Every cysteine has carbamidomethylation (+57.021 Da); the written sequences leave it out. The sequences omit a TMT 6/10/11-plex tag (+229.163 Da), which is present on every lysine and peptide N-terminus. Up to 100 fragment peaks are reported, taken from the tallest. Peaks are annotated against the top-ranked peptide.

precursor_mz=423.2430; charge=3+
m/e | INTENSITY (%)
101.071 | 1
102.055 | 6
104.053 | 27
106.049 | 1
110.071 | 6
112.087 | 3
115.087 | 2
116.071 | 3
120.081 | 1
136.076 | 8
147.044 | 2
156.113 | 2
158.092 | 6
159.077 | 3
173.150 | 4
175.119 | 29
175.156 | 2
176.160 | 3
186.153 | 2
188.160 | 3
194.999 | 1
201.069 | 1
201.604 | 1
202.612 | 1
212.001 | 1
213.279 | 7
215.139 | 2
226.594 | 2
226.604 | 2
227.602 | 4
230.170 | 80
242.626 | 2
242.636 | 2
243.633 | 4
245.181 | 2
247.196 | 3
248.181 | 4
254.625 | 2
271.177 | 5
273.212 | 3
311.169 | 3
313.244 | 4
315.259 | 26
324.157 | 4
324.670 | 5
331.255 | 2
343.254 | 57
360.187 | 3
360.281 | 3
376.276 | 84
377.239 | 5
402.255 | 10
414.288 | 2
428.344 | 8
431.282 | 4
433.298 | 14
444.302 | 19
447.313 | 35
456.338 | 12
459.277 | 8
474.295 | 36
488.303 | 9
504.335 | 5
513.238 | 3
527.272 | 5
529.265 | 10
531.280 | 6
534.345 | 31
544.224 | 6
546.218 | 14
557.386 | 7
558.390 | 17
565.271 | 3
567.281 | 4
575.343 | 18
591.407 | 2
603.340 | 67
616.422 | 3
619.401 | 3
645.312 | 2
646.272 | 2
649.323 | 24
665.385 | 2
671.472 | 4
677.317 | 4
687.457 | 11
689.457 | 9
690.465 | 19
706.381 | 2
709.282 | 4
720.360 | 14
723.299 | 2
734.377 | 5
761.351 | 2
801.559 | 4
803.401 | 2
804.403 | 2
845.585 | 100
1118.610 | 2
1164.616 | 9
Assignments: y1 at 376.276, y2 at 447.313, y3 at 534.345, y4 at 665.385, b1 at 343.254, b2 at 474.295, b3 at 603.340, b4 at 734.377, b5-H2O at 803.401, a1 at 315.259, a3 at 575.343, a4 at 706.381, immonium E at 102.055, immonium M at 104.053, intact tag at 230.170
Likeliest peptide: IMEMSAK
Probability correct: 0.99
Modified residues: only the fixed ones
Theoretical neutral mass: 1266.7082 Da
Explained intensity: 47%
Bond coverage: 6 of 6
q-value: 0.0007
From protein: 4-trimethylaminobutyraldehyde dehydrogenase (ALDH9A1, P49189)
Location: 240-246
Species: Homo sapiens
Order not shown by the fragments: none

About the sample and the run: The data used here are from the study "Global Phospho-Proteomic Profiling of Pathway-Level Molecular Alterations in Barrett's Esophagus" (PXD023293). Sample species: Homo sapiens. Conditions of this sample: material: esophageal biopsy; multiplexed: Barrett's esophagus, paired adjacent normal and non-Barrett's control biopsies. The enzyme used for digestion was trypsin. Mass spectrometer: Q Exactive HF-X. Fragment m/z values are singly charged equivalents where a charge could be assigned, and as recorded otherwise.